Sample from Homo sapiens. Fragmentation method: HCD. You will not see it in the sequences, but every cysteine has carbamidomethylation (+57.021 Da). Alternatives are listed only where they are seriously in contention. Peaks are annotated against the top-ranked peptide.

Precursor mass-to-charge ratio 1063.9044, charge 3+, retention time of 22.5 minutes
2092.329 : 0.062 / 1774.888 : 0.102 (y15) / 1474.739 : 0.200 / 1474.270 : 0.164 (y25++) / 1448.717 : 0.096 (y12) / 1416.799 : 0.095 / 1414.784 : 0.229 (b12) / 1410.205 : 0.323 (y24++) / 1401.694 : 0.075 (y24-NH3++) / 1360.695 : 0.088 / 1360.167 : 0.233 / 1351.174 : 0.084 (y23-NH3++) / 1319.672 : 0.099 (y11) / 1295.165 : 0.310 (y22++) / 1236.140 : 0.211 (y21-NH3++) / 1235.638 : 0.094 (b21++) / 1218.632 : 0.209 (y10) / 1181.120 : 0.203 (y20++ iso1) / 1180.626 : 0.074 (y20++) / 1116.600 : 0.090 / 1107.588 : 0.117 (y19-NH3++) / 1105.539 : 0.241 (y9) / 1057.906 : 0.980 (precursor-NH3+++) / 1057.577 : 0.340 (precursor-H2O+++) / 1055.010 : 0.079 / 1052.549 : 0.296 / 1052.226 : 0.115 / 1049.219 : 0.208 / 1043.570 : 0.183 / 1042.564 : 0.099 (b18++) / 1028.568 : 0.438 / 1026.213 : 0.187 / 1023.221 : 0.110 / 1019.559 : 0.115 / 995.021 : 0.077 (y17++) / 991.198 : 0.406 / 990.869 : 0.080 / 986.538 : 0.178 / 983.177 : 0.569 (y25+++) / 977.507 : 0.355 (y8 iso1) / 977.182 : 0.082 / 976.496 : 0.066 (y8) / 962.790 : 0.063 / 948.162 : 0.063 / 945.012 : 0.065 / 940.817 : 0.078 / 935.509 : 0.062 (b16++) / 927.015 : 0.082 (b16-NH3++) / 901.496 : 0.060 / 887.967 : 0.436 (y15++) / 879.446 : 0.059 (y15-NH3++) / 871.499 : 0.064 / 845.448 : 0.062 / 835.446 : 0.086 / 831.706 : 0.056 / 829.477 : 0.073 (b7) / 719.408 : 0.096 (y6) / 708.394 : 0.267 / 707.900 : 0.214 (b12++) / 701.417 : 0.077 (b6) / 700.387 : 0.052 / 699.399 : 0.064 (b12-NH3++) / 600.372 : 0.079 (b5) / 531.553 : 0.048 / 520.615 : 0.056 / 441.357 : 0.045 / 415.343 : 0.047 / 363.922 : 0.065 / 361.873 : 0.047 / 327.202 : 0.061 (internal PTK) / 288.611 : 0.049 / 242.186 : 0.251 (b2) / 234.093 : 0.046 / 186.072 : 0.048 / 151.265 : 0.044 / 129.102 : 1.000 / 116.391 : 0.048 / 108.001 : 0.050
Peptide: LKKTETQEKNTLPTKETIEQEKRSEIS with an M+1 precursor [0.70] or LKKTETQEKN(deam)TLPTKETIEQEKRSEIS [0.20]
From protein: Thymosin beta-10 (TMSB10, P63313); Neutral mass: 3188.691 Da (M+1 peak)